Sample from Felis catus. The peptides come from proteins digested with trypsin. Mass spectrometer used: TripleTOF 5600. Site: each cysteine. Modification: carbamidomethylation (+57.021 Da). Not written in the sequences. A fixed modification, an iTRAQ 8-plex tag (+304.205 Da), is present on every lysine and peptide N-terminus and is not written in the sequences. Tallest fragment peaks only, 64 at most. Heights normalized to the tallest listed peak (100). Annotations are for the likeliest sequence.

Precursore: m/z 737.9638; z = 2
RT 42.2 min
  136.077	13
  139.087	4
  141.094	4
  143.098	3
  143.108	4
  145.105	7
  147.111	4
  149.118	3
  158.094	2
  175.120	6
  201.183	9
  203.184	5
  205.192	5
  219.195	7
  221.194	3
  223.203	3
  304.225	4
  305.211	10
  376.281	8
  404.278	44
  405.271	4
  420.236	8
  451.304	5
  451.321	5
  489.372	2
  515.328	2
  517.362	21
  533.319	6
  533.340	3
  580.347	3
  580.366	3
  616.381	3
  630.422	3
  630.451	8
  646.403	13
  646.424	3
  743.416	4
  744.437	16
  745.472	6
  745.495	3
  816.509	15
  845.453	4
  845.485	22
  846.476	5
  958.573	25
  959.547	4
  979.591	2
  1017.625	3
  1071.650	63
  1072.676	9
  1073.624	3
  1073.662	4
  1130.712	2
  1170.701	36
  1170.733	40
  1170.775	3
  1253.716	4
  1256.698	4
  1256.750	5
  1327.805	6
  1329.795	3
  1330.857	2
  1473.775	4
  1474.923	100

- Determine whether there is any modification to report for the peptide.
  Negative.

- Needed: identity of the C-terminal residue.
  R, that is, arginine.

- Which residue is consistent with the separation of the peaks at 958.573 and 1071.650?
  The gap amounts to 113.077; the matching residue is leucine or isoleucine (L/I) at residue mass 113.084.

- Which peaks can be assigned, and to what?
  158.094 y1-NH3+
175.120 y1+
305.211 whole tag
376.281 a1+
404.278 b1+
489.372 a2+
515.328 y5+
517.362 b2+
616.381 y6+
630.451 b3+
744.437 y8+
845.485 y9+
958.573 y10+
1017.625 b8+
1071.650 y11+
1130.712 b9+
1474.923 precursor+

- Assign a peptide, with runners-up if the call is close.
  VLITGATGLLGR - 0.99